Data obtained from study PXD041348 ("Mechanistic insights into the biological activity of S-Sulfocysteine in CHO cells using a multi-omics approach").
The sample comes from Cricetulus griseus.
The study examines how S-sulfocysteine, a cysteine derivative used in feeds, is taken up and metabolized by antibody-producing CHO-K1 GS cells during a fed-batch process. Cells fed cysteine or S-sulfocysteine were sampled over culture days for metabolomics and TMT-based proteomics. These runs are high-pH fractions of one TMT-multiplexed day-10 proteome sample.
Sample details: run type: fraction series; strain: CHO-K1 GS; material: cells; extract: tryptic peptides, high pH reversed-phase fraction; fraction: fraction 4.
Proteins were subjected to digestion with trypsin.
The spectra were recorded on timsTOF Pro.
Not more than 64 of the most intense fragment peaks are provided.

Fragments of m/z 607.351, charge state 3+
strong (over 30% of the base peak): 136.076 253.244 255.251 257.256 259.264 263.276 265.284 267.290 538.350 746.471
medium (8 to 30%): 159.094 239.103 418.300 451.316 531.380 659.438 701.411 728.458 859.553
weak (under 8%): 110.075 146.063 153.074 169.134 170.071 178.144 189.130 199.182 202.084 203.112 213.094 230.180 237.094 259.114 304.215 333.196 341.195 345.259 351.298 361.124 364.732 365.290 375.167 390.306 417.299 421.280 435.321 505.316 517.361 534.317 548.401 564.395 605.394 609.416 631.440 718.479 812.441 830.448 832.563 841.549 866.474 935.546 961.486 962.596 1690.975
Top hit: (tmtpro)-ILQSLMEYSK(tmtpro) - very high
Theoretical neutral mass: 1819.0411 Da
Intensity explained: 27%
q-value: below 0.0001
Observed mass: 1819.031 Da
Order not shown by the fragments: none
Fragment matches:
y1+ 451.32
y2+ 538.35
y3+ 701.41
y4+ 830.45
y5+ 961.49
b1+ 418.30
b2+ 531.38
b3+ 659.44
b4+ 746.47
b5+ 859.55
y4-H2O+ 812.44
b4-H2O+ 728.46
b5-H2O+ 841.55
a1+ 390.31
a3+ 631.44
a4+ 718.48
imm Y 136.08